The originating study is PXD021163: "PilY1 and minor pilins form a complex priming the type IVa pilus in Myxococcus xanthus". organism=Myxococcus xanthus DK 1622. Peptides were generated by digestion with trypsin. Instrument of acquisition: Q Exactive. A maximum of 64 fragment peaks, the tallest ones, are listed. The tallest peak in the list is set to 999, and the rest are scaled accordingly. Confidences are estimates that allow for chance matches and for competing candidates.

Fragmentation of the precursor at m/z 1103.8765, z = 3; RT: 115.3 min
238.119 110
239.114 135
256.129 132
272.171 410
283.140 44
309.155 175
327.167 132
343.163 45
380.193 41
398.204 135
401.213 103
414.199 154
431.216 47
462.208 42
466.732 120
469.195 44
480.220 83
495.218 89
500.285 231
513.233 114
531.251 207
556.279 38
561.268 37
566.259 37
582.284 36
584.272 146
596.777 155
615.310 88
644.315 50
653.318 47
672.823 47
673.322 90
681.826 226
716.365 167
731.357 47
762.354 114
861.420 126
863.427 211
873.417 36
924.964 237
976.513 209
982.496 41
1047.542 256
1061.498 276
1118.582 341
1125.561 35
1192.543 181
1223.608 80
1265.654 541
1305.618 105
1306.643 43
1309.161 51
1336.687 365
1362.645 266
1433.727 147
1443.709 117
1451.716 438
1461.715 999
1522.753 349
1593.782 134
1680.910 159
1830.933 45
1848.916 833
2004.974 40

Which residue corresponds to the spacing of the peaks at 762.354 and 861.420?
The step is 99.066; valine (V) has residue mass 99.068 and matches it.

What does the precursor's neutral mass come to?
In daltons, 3308.608, from (m/z − 1.00728) × 3.

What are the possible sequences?
HTPGSPGQVAEMLGVPASAADAFAALFTDVEPR
Match confidence: very strong
Other contenders: n/a

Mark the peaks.
y2 (272.171) | y3 (401.213) | y4 (500.285) | y5 (615.310) | y6 (716.365) | y7 (863.427) | y8 (976.513) | y9 (1047.542) | y10 (1118.582) | y11 (1265.654) | y12 (1336.687) | y13 (1451.716) | y14 (1522.753) | y15 (1593.782) | y18 (1848.916) | y18++ (924.964) | b2 (239.114) | b5 (480.220) | b8 (762.354) | b9 (861.420) | b9++ (431.216) | b10++ (466.732) | b11 (1061.498) | b11++ (531.251) | b12 (1192.543) | b12++ (596.777) | b13 (1305.618) | b13++ (653.318) | b14 (1362.645) | b14++ (681.826) | b15 (1461.715) | b15++ (731.357) | b5-H2O (462.208) | b13-H2O++ (644.315) | b14-H2O++ (672.823) | b14-NH3++ (673.322) | b15-H2O (1443.709) | a15 (1433.727) | int(TPG-H2O) (238.119) | int(TPG) (256.129) | int(PGQ) (283.140) | int(PASA) (327.167) | int(TPGS) (343.163) | int(PASAA) (398.204) | int(PASAAD) (513.233) | int(PGQVAE) (582.284)

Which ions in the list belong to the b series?
b2, b5, b8, b9, b10, b11, b12, b13, b14 and b15.

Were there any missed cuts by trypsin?
No missed sites.

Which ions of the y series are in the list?
y2, y3, y4, y5, y6, y7, y8, y9, y10, y11, y12, y13, y14, y15 and y18.